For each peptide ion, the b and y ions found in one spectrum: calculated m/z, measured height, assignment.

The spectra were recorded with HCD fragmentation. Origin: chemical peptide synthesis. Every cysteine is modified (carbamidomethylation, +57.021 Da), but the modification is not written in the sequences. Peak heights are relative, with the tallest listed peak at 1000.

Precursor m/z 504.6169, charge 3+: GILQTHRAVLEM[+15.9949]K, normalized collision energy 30
147.113 <207> [y1]
171.113 <247> [b2]
212.099 <23> [y3++]
284.197 <55> [b3]
294.148 <130> [y2]
403.735 <80> [b7++]
431.744 <75> [y7++]
500.274 <167> [y8++]
536.275 <143> [y4]
550.798 <358> [y9++]
609.851 <120> [b11++]
614.827 <471> [y10++]
635.343 <43> [y5]
650.362 <50> [b6]
671.369 <1000> [y11++]
706.380 <64> [y6]

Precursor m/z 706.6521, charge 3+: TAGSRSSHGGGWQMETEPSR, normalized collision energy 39
173.092 <466> [b2]
175.119 <571> [y1]
359.204 <1000> [y3]
421.199 <270> [b9++]
449.710 <200> [b10++]
478.221 <283> [b11++]
488.246 <220> [y4]
589.294 <639> [y5]
635.290 <262> [b13++]
647.311 <182> [b7]
718.337 <393> [y6]
784.370 <440> [b8]
849.377 <903> [y7]
955.434 <265> [b11]
973.432 <184> [y18++]
977.436 <375> [y8]
1141.513 <149> [b12]

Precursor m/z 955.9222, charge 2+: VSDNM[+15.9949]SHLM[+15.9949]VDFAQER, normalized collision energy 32
175.119 <278> [y1]
187.108 <37> [b2]
302.135 <29> [b3]
304.162 <107> [y2]
416.178 <76> [b4]
432.220 <145> [y3]
503.257 <197> [y4]
563.213 <62> [b5]
631.303 <218> [y10++]
650.326 <1000> [y5]
674.819 <143> [y11++]
740.316 <15> [b13++]
748.337 <91> [y12++]
765.353 <519> [y6]
787.304 <220> [b7]
805.359 <144> [y13++]
862.872 <64> [y14++]
864.421 <400> [y7]
900.388 <197> [b8]
906.388 <183> [y15++]
1011.456 <357> [y8]
1047.423 <68> [b9]
1124.541 <303> [y9]
1146.492 <24> [b10]
1261.599 <167> [y10]
1348.631 <128> [y11]
1408.587 <13> [b12]

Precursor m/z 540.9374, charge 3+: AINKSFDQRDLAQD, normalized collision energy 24
134.045 <369> [y1]
185.128 <145> [b2]
262.103 <114> [y2]
299.171 <52> [b3]
333.140 <25> [y3]
388.701 <9> [b7++]
427.266 <19> [b4]
452.730 <3> [b8++]
514.298 <12> [b5]
530.780 <39> [b9++]
588.294 <282> [b10++]
644.836 <431> [b11++]
661.367 <8> [b6]
661.820 <12> [y11++]
680.354 <1000> [b12++]
717.353 <8> [y6]
718.842 <186> [y12++]
744.384 <393> [b13++]
775.384 <10> [y13++]
776.394 <58> [b7]
845.411 <8> [y7]
1175.580 <35> [b10]
1194.539 <6> [y10]
1359.702 <4> [b12]

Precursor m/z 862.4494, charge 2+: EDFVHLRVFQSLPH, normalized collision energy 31
156.077 <233> [y1]
245.077 <28> [b2]
253.130 <1000> [y2]
366.214 <23> [y3]
392.145 <41> [b3]
449.233 <8> [b7++]
453.246 <29> [y4]
491.214 <8> [b4]
498.767 <10> [b8++]
548.817 <7> [y9++]
572.301 <11> [b9++]
581.304 <14> [y5]
617.346 <32> [y10++]
628.273 <29> [b5]
636.330 <62> [b10++]
666.880 <11> [y11++]
679.846 <168> [b11++]
728.373 <21> [y6]
736.388 <42> [b12++]
740.415 <85> [y12++]
741.357 <18> [b6]
784.915 <20> [b13++]
897.458 <21> [b7]
983.542 <27> [y8]
996.526 <14> [b8]
1096.626 <37> [y9]
1143.595 <27> [b9]
1233.685 <35> [y10]
1271.653 <35> [b10]
1332.754 <10> [y11]
1358.685 <78> [b11]
1471.769 <372> [b12]

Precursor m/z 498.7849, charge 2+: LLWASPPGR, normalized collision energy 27
175.119 <58> [y1]
227.175 <342> [b2]
329.193 <31> [y3]
385.701 <393> [y7++]
413.255 <176> [b3]
426.246 <549> [y4]
442.243 <91> [y8++]
484.292 <113> [b4]
513.278 <917> [y5]
571.324 <47> [b5]
584.315 <852> [y6]
770.394 <1000> [y7]
883.478 <43> [y8]